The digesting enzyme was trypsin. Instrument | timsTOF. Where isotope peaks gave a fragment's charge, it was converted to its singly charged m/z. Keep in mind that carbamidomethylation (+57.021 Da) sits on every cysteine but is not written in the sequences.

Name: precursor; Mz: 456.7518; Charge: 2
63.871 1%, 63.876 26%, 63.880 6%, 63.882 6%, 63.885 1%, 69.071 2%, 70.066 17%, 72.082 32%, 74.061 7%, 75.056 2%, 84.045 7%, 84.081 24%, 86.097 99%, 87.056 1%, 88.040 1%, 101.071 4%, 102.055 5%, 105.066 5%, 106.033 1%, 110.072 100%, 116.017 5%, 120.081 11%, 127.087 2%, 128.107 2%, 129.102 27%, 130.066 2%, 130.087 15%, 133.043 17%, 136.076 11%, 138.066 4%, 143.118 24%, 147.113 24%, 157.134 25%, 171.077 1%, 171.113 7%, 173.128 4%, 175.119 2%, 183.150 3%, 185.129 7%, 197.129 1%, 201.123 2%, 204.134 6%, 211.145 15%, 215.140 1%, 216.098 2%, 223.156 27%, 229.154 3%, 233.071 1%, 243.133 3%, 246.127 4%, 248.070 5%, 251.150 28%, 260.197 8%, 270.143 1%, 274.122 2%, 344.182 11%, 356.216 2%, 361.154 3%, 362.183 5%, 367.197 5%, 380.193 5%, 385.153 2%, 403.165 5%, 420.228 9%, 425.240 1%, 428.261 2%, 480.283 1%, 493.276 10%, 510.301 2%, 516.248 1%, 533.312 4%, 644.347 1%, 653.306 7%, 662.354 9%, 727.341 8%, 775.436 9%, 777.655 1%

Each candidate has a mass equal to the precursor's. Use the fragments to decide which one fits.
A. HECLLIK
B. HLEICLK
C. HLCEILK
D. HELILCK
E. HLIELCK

Candidate B.

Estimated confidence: 99%
Marked peaks: 84.05 (immonium E-H2O), 84.08 (immonium K-NH3), 86.10 (immonium L/I), 102.06 (immonium E), 110.07 (immonium H), 129.10 (y1-H2O), 130.09 (y1-NH3), 133.04 (immonium C(cam)), 147.11 (y1), 215.14 (int. LE-CO), 223.16 (a2), 243.13 (int. LE), 246.13 (int. IC-CO), 251.15 (b2), 260.20 (y2), 274.12 (int. IC), 356.22 (int. LEI), 362.18 (b3-H2O), 380.19 (b3), 385.15 (int. EIC-H2O), 403.17 (int. EIC), 420.23 (y3), 493.28 (b4), 516.25 (int. LEIC), 533.31 (y4), 644.35 (y5-H2O), 653.31 (b5), 662.35 (y5), 775.44 (y6)